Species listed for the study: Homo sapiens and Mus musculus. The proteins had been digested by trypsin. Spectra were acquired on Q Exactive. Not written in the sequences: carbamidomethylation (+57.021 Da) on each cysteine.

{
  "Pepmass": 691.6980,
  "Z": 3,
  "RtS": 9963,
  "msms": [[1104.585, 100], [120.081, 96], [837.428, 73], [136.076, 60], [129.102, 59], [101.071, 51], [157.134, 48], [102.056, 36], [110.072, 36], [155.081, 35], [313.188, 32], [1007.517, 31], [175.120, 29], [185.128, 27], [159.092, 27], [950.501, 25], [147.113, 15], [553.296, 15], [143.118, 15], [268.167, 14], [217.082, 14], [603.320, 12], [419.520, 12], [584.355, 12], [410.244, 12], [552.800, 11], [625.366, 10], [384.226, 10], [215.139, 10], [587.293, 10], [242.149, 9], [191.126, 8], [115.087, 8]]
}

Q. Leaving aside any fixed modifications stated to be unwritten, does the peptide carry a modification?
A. Nope.

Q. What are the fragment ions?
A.
1104.59  y9
120.08  Imm-F
837.43  y6
101.07  Imm-Q
157.13  a2
102.06  Imm-E
155.08  PG internal
313.19  b3
1007.52  y8
175.12  y1
185.13  b2
159.09  Imm-W
950.50  y7
268.17  PGL internal
217.08  SE internal
603.32  y4
552.80  y9 2+
625.37  b7
384.23  b4
242.15  LQ internal

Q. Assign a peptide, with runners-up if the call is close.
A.
1) ALQAAVASEQPGLFSEWLR (very strong)

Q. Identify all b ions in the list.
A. b2, b3, b4 and b7.